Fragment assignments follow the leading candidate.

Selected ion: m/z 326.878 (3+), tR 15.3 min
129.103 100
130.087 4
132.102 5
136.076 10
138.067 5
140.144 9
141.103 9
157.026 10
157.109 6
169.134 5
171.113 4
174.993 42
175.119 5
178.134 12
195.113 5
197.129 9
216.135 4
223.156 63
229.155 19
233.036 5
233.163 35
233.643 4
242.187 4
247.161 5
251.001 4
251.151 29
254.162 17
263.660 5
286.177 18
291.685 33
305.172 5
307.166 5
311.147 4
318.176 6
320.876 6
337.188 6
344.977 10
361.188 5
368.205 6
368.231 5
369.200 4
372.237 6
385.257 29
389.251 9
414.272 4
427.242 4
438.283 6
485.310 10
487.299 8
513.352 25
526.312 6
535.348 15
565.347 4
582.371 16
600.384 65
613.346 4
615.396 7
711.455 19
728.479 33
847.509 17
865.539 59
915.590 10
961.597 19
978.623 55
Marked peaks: 132.102 is y1, 223.156 is a2, 229.155 is y2, 233.643 is b4(2+), 251.151 is b2, 320.876 is parent-H2O(3+), 368.231 is y3-NH3, 372.237 is internal SKR, 385.257 is y3, 513.352 is y4, 582.371 is y5-H2O, 600.384 is y5, 711.455 is y6-NH3, 728.479 is y6, 978.623 is parent
First choice: HIKSKRPL
Probability: 0.99
Modifications: none
Chemical formula: C44H79N15O10
Calculated monoisotopic mass: 977.6134 Da
Cleavages seen: 6 of 7
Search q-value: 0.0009
Order taken from the database: H1-I2

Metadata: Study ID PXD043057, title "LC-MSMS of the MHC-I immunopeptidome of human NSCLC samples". The specimen is from Homo sapiens. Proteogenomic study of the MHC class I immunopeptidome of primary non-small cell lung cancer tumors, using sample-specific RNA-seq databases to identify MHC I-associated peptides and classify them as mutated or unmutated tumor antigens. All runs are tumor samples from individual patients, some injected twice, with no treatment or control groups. Note that the peptides were measured with no protease digestion. Instrument: orbitrap.